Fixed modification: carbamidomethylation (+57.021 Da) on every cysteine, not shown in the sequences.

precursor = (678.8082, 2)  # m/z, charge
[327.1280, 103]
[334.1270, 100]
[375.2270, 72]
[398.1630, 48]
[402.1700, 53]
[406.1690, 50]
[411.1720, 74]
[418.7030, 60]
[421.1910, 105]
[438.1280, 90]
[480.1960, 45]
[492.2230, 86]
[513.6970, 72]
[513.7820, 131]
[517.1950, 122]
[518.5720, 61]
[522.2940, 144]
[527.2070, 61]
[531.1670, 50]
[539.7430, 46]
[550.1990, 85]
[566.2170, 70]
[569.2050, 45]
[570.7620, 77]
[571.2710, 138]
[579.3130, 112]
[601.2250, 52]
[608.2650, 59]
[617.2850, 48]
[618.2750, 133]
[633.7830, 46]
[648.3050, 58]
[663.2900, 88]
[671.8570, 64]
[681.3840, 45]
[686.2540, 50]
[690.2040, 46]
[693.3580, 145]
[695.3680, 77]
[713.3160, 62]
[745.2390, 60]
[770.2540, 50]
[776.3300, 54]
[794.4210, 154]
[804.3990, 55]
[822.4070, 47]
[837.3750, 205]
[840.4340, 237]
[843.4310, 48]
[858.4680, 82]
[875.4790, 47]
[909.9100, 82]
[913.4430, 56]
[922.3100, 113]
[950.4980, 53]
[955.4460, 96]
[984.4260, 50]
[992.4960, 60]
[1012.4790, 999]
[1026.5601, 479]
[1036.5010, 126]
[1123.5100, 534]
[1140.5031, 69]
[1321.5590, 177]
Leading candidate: DTQGDFNGFVEK (very strong)
Chemical formula: C59H85N15O22; Calculated mass: 1355.5994 Da; Share of listed intensity explained: 38%; Bond coverage: 8 of 11; Order taken from the database: D1-T2, V10-K12
What each peak is: y_9 = 1012.4790 | y_10-NH3 = 1123.5100 | y_7 = 840.4340 | y_6 = 693.3580 | y_4 = 522.2940 | b_5 = 517.1950 | y_5 = 579.3130 | b_3-H2O = 327.1280 | y_8 = 955.4460 | y_10++ = 570.7620 | y_3 = 375.2270 | y_7-H2O = 822.4070

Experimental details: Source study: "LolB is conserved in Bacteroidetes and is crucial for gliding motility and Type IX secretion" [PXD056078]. Sample: Flavobacterium johnsoniae. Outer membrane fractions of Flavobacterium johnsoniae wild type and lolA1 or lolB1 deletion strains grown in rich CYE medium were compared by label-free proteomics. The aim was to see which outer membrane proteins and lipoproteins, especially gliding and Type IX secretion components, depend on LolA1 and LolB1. Proteins were cut into peptides with trypsin. Spectra from timsTOF Pro.